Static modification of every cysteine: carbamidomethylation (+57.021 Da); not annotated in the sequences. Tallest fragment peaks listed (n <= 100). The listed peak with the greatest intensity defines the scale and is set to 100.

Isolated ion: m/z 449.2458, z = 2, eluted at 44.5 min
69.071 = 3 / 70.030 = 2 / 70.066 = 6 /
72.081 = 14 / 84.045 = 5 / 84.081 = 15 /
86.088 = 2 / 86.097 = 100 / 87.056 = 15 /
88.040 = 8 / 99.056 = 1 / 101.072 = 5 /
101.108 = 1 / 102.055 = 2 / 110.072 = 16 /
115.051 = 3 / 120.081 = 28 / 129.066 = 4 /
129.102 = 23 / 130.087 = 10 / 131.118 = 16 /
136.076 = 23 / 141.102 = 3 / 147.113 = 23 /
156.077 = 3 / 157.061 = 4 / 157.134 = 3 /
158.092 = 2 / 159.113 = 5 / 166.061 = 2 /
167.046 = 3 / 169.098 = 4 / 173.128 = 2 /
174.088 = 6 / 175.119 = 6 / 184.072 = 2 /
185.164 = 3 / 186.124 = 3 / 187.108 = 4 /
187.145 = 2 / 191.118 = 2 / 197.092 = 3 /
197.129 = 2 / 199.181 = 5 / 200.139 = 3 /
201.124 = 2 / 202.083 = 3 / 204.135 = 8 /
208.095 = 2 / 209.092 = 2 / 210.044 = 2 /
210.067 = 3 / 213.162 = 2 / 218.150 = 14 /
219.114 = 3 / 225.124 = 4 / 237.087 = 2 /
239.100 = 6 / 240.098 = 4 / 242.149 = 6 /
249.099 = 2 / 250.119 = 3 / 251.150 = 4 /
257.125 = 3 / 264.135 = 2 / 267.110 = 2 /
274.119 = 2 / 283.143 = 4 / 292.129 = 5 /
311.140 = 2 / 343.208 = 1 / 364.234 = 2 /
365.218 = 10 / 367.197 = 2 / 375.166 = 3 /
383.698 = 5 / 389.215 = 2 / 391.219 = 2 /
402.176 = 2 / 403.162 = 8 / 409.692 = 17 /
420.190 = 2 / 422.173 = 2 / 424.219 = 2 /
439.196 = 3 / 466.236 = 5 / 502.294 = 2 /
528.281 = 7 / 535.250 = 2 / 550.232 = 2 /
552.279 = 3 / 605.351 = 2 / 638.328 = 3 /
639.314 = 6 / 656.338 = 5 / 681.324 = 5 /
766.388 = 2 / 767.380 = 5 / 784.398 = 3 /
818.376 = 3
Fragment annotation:
mz,ion
147.11,y1 +K
218.15,y2 +A
365.22,y3 +F
528.28,y4 +Y
656.34,y5 +Q
784.40,y6 +Q
242.15,b2 +IQ
129.10,y1-H2O
130.09,y1-NH3
200.14,y2-H2O
201.12,y2-NH3
639.31,y5-NH3
767.38,y6-NH3
225.12,b2-NH3
191.12,int FA-CO
219.11,int FA
257.13,int QQ
264.14,int QY-CO
283.14,int YF-CO
292.13,int QY
311.14,int YF
420.19,int QQY
439.20,int QYF
84.05,imm(Q-NH3)
84.08,imm(K-NH3)
86.10,imm(L/I)
101.07,imm(Q)
101.11,imm(K)
120.08,imm(F)
136.08,imm(Y)
Shortlist:
#1 IQQYFAK [99%]
Theoretical neutral mass: 896.4756 Da | Error: +1.6 ppm | Bond coverage: 6 of 6 | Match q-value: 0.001 | Neutral mass: 896.477 Da
Likely also present: NSVLLHEQGYGK, 3+, precursor 448.90. Ions: b2 202.08, y2 204.14, y3 367.20, y4 424.22, y5 552.28, y6 681.32, y7 818.38

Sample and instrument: The study's record names Caenorhabditis elegans and Homo sapiens. Digestion protease: trypsin. The instrument was Q Exactive HF, and the fragmentation method was HCD.